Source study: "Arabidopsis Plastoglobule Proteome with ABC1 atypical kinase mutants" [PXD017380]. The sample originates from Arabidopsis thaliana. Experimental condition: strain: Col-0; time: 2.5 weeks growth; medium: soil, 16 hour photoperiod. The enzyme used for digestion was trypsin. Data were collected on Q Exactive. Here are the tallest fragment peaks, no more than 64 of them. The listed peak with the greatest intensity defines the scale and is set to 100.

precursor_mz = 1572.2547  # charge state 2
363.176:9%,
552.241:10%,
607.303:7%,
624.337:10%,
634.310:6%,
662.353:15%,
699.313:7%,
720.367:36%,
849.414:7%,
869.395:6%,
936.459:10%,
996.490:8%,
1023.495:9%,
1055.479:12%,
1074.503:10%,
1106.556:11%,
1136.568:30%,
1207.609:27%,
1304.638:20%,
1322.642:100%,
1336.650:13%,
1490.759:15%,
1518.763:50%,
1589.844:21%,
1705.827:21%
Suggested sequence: GPIENLFDHLADPVANNAWSYATNFVPGN [60%]; else anything else [40%]
Measured neutral mass: 3142.495 Da
Peak assignments: 624.337 b6, 1023.495 b9, 1136.568 b10, 1207.609 b11, 1322.642 b12, 1518.763 b14, 1304.638 b12-H2O, 936.459 b18-NH3^2+, 1490.759 a14